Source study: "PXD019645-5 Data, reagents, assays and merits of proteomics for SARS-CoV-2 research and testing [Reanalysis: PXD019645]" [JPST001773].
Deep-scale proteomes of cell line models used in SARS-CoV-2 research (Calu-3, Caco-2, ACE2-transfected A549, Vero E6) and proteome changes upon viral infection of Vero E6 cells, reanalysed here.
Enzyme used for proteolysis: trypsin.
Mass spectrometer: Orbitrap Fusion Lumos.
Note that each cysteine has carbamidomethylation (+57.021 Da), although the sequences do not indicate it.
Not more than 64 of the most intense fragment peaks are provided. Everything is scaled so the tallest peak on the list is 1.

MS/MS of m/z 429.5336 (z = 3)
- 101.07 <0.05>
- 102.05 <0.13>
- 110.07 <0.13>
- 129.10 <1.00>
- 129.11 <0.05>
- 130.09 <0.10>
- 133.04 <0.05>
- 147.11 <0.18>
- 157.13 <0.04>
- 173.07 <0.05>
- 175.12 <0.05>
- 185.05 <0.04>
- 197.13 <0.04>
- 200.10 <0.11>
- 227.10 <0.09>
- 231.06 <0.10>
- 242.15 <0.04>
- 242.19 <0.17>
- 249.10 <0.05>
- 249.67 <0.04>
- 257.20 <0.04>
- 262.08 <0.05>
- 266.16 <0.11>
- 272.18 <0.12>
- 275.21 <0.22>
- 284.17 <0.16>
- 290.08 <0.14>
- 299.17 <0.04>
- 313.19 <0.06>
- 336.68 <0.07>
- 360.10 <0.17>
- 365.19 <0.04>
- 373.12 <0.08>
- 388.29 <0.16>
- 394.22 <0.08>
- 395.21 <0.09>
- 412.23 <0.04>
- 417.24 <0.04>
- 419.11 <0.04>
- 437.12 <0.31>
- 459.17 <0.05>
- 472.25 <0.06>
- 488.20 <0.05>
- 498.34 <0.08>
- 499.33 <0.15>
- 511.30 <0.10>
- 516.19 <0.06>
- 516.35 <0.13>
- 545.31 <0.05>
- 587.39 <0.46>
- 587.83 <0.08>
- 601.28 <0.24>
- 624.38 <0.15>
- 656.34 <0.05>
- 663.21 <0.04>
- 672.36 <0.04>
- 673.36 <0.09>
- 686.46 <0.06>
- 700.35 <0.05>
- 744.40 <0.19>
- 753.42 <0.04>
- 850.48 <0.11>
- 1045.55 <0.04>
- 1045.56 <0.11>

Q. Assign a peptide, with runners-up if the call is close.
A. CEM[Oxidation]PELVQHK
Estimated probability: 99%

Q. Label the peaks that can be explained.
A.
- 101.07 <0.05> immonium Q
- 102.05 <0.13> immonium E
- 110.07 <0.13> immonium H
- 129.10 <1.00> y1-H2O
- 129.11 <0.05> n/a
- 130.09 <0.10> y1-NH3
- 133.04 <0.05> a1
- 147.11 <0.18> y1
- 157.13 <0.04> n/a
- 173.07 <0.05> n/a
- 175.12 <0.05> n/a
- 185.05 <0.04> n/a
- 197.13 <0.04> n/a
- 200.10 <0.11> n/a
- 227.10 <0.09> n/a
- 231.06 <0.10> n/a
- 242.15 <0.04> n/a
- 242.19 <0.17> n/a
- 249.10 <0.05> n/a
- 249.67 <0.04> n/a
- 257.20 <0.04> n/a
- 262.08 <0.05> a2
- 266.16 <0.11> y2-H2O
- 272.18 <0.12> n/a
- 275.21 <0.22> n/a
- 284.17 <0.16> y2
- 290.08 <0.14> b2
- 299.17 <0.04> n/a
- 313.19 <0.06> n/a
- 336.68 <0.07> n/a
- 360.10 <0.17> n/a
- 365.19 <0.04> internal VQH
- 373.12 <0.08> b3-CH4SO
- 388.29 <0.16> n/a
- 394.22 <0.08> y3-H2O
- 395.21 <0.09> y3-NH3
- 412.23 <0.04> y3
- 417.24 <0.04> n/a
- 419.11 <0.04> b3-H2O
- 437.12 <0.31> b3
- 459.17 <0.05> n/a
- 472.25 <0.06> n/a
- 488.20 <0.05> n/a
- 498.34 <0.08> n/a
- 499.33 <0.15> n/a
- 511.30 <0.10> y4
- 516.19 <0.06> n/a
- 516.35 <0.13> n/a
- 545.31 <0.05> n/a
- 587.39 <0.46> n/a
- 587.83 <0.08> n/a
- 601.28 <0.24> n/a
- 624.38 <0.15> y5
- 656.34 <0.05> n/a
- 663.21 <0.04> b5
- 672.36 <0.04> n/a
- 673.36 <0.09> n/a
- 686.46 <0.06> n/a
- 700.35 <0.05> n/a
- 744.40 <0.19> n/a
- 753.42 <0.04> y6
- 850.48 <0.11> y7
- 1045.55 <0.04> n/a
- 1045.56 <0.11> n/a

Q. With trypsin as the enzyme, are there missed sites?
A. None present.